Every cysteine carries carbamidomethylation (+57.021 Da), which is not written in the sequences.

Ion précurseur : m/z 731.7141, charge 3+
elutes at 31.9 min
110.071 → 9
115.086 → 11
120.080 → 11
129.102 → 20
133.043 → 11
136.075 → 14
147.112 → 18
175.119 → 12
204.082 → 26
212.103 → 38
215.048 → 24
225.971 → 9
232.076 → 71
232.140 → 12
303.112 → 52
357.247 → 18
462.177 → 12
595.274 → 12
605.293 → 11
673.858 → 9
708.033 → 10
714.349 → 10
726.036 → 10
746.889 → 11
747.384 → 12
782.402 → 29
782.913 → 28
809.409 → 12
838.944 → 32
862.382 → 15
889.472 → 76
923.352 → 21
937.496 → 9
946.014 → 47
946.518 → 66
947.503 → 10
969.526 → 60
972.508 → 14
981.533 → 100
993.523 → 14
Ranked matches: {"ACALTIAEEHKPGEELSPLK": 0.90}
Modifications: only the fixed ones
Formula: C95H157N25O32S
Monoisotopic mass: 2192.1147 Da
Precursor error: +2.6 ppm
Matched intensity: 69%
Bond coverage: 10 of 19
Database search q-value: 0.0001
Source protein: Succinate dehydrogenase [ubiquinone] flavoprotein subunit, mitochondrial (sdha, A0A8D3BMB4)
Protein positions: 468-487
Precursor neutral mass: 2192.120 Da
Order taken from the database: E8-K11, P12-S17, P18-L19
Assignments:
110.071 → 9 imm H
115.086 → 11 unknown
120.080 → 11 unknown
129.102 → 20 y1-H2O
133.043 → 11 imm C(cam)
136.075 → 14 unknown
147.112 → 18 y1
175.119 → 12 unknown
204.082 → 26 a2
212.103 → 38 unknown
215.048 → 24 unknown
225.971 → 9 unknown
232.076 → 71 b2
232.140 → 12 unknown
303.112 → 52 b3
357.247 → 18 y3
462.177 → 12 unknown
595.274 → 12 unknown
605.293 → 11 unknown
673.858 → 9 y12-NH3(2+)
708.033 → 10 y19(3+)
714.349 → 10 unknown
726.036 → 10 p-NH3(3+)
746.889 → 11 y13(2+)
747.384 → 12 unknown
782.402 → 29 y14(2+)
782.913 → 28 unknown
809.409 → 12 unknown
838.944 → 32 y15(2+)
862.382 → 15 unknown
889.472 → 76 y16(2+)
923.352 → 21 unknown
937.496 → 9 y17-NH3(2+)
946.014 → 47 y17(2+)
946.518 → 66 y17(2+) M+1
947.503 → 10 unknown
969.526 → 60 y9
972.508 → 14 unknown
981.533 → 100 y18(2+)
993.523 → 14 unknown

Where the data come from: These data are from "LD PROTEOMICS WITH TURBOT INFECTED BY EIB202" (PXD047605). Species of origin: Scophthalmus maximus. Conditions of this sample: material: liver lipid droplets; time: 48 hours post-injection; treatment: PBS injection (control). The digest was prepared with trypsin. Peptides were fragmented with HCD and the spectra were recorded on Q Exactive HF.